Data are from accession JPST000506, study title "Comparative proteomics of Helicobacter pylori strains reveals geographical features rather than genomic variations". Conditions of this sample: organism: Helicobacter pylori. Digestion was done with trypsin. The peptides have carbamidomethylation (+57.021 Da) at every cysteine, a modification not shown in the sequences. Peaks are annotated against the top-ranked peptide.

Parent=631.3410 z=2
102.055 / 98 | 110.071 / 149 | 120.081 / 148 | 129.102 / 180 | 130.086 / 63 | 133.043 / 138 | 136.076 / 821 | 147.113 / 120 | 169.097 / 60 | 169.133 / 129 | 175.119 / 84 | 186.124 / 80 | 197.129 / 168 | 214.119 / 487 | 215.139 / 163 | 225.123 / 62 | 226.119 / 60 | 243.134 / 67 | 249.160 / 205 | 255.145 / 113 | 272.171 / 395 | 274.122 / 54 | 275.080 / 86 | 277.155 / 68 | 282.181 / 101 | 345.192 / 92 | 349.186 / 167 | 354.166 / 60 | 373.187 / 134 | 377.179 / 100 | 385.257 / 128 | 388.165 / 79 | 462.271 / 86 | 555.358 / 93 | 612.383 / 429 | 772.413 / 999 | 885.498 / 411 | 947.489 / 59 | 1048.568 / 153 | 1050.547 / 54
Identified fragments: 175.119 = y1; 272.171 = y2; 385.257 = y3; 555.358 = y5; 612.383 = y6; 772.413 = y7; 885.498 = y8; 1048.568 = y9; 214.119 = b3; 377.179 = b4; 255.145 = y2-NH3; 186.124 = a3; 349.186 = a4; 249.160 = int(YL-CO); 274.122 = int(LC); 275.080 = int(CGG); 277.155 = int(YL); 388.165 = int(LCGG); 133.043 = C(cam) immonium; 136.076 = Y immonium
ID: GGVYLCGGIIPR (prob. 99%)
Monoisotopic mass: 1260.6649 Da; Protein's organism: Helicobacter pylori; Precursor neutral mass: 1260.667 Da